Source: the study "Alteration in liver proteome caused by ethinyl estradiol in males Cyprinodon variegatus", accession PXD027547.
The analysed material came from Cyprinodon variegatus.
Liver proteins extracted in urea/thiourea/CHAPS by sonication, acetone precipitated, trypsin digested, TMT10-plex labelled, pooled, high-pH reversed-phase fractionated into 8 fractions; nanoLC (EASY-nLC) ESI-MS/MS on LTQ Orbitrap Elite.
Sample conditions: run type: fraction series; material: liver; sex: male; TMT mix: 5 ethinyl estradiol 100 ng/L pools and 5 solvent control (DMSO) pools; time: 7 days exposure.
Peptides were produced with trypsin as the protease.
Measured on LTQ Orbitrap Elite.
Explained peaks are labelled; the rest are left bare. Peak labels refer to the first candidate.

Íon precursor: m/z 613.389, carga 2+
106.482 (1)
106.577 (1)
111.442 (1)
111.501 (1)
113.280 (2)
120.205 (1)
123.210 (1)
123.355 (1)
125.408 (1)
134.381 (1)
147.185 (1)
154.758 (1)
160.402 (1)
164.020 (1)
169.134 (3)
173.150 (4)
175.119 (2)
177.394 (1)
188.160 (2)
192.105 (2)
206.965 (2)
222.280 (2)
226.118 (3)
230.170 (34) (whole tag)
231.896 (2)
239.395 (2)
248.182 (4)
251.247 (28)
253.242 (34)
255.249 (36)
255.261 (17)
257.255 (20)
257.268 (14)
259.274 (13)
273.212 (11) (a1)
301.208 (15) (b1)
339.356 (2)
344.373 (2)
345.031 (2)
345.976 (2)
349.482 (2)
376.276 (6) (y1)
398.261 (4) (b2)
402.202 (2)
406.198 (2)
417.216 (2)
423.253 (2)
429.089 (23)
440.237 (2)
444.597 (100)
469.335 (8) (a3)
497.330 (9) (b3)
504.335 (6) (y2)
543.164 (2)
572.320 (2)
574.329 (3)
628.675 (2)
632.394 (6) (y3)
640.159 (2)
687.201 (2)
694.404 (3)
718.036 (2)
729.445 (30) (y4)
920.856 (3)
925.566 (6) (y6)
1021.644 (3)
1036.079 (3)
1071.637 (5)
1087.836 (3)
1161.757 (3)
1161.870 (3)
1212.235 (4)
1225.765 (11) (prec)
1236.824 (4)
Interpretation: [TMT6plex]-APVPQQK[TMT6plex] (98%)
Molecular formula: C50[13C]8H98N12[15N]2O14
Intensity explained: 27%
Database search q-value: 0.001